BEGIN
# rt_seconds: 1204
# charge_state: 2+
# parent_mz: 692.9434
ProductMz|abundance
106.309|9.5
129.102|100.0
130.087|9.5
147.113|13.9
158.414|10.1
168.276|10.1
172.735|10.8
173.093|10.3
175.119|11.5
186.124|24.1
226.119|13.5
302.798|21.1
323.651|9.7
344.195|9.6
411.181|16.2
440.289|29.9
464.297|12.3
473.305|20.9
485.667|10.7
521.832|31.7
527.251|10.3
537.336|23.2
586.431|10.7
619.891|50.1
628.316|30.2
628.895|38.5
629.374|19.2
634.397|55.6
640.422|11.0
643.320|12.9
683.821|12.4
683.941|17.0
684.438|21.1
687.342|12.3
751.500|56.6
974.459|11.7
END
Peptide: RAGPIKKPPPPVK 0.90
Modified residues: none; Source protein: Protein PRRC2A (Prrc2a, Q7TSC1); Residues: 947-959; Protein's organism: Mus musculus; Stretches of unproven order: R1-K7, P11-V12
Fragment ions: y1-H2O (129.102), y1-NH3 (130.087), y1 (147.113), int(AGP) (226.119), y4 (440.289), b9-H2O++ (464.297), b9++ (473.305), b10++ (521.832), y5 (537.336), b12++ (619.891), y6 (634.397), p-H2O++ (683.941), p-NH3++ (684.438), b7 (751.500)

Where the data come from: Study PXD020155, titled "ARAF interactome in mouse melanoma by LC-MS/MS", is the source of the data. Organism of origin: Mus musculus. Experimental condition: strain: NRAS-mutated mouse melanoma cells; material: cultured melanoma cells; medium: HAM F-12 with 10% fetal bovine serum; extract: anti-ARAF immunoprecipitation, on-bead tryptic digest. Protease used: trypsin. Peptides were fragmented with HCD and the spectra were recorded on Q Exactive HF-X.